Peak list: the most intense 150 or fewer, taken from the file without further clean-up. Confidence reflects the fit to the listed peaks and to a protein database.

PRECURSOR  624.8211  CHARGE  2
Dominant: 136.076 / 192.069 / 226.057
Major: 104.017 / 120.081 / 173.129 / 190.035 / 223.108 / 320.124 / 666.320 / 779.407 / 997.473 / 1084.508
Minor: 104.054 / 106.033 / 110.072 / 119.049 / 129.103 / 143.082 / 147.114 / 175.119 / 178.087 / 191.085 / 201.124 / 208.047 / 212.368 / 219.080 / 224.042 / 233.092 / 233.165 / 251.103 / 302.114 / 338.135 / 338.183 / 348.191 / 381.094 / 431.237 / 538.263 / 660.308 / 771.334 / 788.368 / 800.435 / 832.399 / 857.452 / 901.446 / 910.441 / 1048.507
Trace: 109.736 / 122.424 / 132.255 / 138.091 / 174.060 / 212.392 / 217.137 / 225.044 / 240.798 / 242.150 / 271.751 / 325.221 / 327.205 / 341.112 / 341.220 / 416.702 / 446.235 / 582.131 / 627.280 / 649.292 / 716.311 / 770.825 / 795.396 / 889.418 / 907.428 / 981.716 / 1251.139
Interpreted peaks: y1 175.119; y3 431.237; y5 660.308; y6 788.368; y7 901.446; y8 1048.507; b2 201.124; b3 348.191; y6-NH3 771.334; a2 173.129; imm(F) 120.081
First choice: SLFIQNDQQR (90%)
Mods: none
Chemical formula: C53H85N17O18
Theoretical neutral mass: 1247.6258 Da
Precursor error: +1.4 ppm
Matched intensity: 15%
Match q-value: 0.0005
Source protein: Putative acyl-CoA dehydrogenase YdbM (ydbM, P96608)
Residues: 2-11
Taxon: Bacillus subtilis
Neutral mass: 1247.628 Da
Order taken from the database: S1-L2, N6-D7

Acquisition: organism=Bacillus subtilis subsp. subtilis str. 168. Experimental condition: strain: 168. The peptides result from digestion with trypsin. Spectrometer: Q Exactive.